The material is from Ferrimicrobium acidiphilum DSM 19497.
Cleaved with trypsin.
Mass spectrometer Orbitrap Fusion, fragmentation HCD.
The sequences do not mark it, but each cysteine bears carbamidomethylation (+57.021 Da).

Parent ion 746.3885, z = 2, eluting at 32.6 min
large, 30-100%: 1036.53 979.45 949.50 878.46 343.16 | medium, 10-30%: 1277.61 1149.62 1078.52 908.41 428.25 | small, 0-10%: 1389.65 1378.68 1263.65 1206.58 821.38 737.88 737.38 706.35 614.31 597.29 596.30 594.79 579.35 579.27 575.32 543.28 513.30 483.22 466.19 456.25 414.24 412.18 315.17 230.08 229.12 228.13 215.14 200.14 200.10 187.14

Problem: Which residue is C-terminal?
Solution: Lysine (K).

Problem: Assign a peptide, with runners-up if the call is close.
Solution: IDNLSAPSDATLFK
Reliability: confident, 99%

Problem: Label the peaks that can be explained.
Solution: internal TL-CO at 187.14; internal NL-CO at 200.14; internal TL at 215.14; internal NL at 228.13; b2 at 229.12; internal DN at 230.08; a3 at 315.17; b3 at 343.16; a4 at 428.25; b4 at 456.25; b5 at 543.28; y11²⁺ at 575.32; y5 at 579.35; b6-H2O at 596.30; b6-NH3 at 597.29; b6 at 614.31; precursor-H2O²⁺ at 737.38; precursor-NH3²⁺ at 737.88; y8 at 878.46; y9 at 949.50; y10 at 1036.53; y11 at 1149.62; y12 at 1263.65; y13 at 1378.68

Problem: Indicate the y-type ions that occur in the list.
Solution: y5, y8, y9, y10, y11, y12 and y13.

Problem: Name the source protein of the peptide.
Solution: Heme-binding protein A (hbpA, A0A0D8FTQ9), residues 253 to 266.

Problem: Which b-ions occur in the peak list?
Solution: b2, b3, b4, b5 and b6.

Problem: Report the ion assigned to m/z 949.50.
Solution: At m/z 949.50: y9, corresponding to the last 9 residues (APSDATLFK), charge 1+.